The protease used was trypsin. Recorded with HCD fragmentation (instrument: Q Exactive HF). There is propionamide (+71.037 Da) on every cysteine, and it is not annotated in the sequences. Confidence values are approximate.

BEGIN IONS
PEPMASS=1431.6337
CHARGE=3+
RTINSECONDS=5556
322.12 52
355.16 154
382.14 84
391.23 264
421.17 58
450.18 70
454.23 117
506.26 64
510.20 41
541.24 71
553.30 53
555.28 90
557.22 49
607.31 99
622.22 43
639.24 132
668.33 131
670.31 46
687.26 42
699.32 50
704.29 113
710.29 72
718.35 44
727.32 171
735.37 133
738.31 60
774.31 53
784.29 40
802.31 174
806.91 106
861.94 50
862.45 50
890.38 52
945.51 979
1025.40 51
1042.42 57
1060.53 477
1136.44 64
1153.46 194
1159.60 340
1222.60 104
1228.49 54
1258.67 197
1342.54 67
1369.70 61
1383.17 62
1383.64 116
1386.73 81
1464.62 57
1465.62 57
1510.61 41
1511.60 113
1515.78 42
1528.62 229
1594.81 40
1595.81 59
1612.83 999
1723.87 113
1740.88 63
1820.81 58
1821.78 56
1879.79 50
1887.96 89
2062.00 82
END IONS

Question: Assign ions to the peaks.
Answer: 391.23 y3+; 506.26 y4+; 607.31 y5+; 735.37 y6+; 945.51 y8+; 1060.53 y9+; 1159.60 y10+; 1258.67 y11+; 1386.73 y12+; 1515.78 y13+; 1612.83 y14+; 806.91 y14++; 1740.88 y15+; 1887.96 y16+; 2062.00 y17+; 382.14 b3+; 510.20 b4+; 639.24 b5+; 802.31 b6+; 1228.49 b10+; 1342.54 b11+; 1528.62 b12+; 718.35 y6-NH3+; 1369.70 y12-NH3+; 1594.81 y14-H2O+; 1595.81 y14-NH3+; 1723.87 y15-NH3+; 861.94 y15-H2O++; 622.22 b5-NH3+; 738.31 b6-CH4SO+; 784.29 b6-H2O+; 1464.62 b12-CH4SO+; 1510.61 b12-H2O+; 1511.60 b12-NH3+; 774.31 a6+; 322.12 int FC; 355.16 int QPE; 421.17 int YQE; 450.18 int CFQ; 454.23 int PEQV; 541.24 int PNSQN; 553.30 int PEQVV; 555.28 int PIQTD; 557.22 int PEDTN; 668.33 int PEQVVD; 704.29 int PEDTNF; 727.32 int PNSQNW; 1465.62 b12-CH4SO+ isotope

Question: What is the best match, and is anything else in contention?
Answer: M(ox)AYQEYPNSQNWPEDTNFCFQPEQVVDPIQTDPFK [secure, 99%]

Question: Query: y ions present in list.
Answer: y3, y4, y5, y6, y8, y9, y10, y11, y12, y13, y14, y15, y16 and y17.

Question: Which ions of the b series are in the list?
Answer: b3, b4, b5, b6, b10, b11 and b12.

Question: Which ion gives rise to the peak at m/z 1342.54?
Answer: Peak at m/z 1342.54, assigned b11+: the first 11 residues (MAYQEYPNSQN), charge 1+.

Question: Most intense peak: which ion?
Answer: Identity of m/z 1612.83: y14+ - the last 14 residues (PEQVVDPIQTDPFK), charge 1+.